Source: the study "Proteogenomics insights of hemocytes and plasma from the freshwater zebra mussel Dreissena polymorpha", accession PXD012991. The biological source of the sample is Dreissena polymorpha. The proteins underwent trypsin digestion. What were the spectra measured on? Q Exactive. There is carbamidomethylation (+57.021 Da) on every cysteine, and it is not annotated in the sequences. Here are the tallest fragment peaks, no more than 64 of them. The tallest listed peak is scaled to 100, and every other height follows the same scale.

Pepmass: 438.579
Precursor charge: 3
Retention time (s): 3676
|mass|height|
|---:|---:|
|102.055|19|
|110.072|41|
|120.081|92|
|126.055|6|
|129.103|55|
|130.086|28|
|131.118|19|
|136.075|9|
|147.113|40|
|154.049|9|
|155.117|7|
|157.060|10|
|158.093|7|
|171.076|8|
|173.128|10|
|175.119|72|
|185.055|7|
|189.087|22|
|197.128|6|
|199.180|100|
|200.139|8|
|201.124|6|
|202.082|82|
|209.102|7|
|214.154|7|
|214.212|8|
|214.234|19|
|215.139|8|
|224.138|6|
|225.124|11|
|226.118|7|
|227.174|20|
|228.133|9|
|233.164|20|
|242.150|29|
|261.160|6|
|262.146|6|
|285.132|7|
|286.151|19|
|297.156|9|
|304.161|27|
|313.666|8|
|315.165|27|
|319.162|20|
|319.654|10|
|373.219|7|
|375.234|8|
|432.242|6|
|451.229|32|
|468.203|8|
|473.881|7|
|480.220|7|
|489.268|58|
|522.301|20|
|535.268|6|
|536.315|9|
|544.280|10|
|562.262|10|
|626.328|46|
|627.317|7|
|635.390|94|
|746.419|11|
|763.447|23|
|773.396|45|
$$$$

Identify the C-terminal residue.
Lysine [K].

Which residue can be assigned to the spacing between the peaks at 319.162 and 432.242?
gap=113.080; residue=leucine or isoleucine (L/I); residue mass=113.084

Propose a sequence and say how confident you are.
ILSNLFHGLGDK - 99%

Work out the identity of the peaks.
147.11 = y1; 319.16 = y3; 432.24 = y4; 489.27 = y5; 626.33 = y6; 313.67 = y6(2+); 773.40 = y7; 544.28 = y10(2+); 227.17 = b2; 129.10 = y1-18; 130.09 = y1-17; 199.18 = a2; 228.13 = GLG internal; 297.16 = LSN-18 internal; 315.17 = LSN internal; 110.07 = H immonium; 120.08 = F immonium

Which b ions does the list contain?
b2.